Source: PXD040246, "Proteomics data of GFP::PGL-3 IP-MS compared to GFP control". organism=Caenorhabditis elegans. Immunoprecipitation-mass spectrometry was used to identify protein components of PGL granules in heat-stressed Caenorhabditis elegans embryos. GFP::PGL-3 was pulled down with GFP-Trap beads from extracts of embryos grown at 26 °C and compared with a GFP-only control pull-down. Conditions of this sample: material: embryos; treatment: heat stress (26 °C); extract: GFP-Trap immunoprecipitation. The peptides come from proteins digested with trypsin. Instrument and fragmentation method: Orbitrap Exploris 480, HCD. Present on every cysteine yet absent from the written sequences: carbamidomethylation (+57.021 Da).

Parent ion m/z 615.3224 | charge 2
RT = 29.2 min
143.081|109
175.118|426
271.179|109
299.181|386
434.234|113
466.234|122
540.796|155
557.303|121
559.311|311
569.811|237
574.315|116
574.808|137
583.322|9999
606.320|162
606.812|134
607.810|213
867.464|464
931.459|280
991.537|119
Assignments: y1 at 175.118; y5 at 559.311; y8 at 931.459; y8(2+) at 466.234; b2 at 143.081; b3 at 299.181; y8-CH4SO at 867.464; y8-CH4SO(2+) at 434.234; prec-CH4SO(2+) at 583.322; prec-H2O(2+) at 606.320; prec-NH3(2+) at 606.812
Top candidate: AARPQM[Oxidation]PSSLR
How sure: fair
Measured neutral mass: 1228.630 Da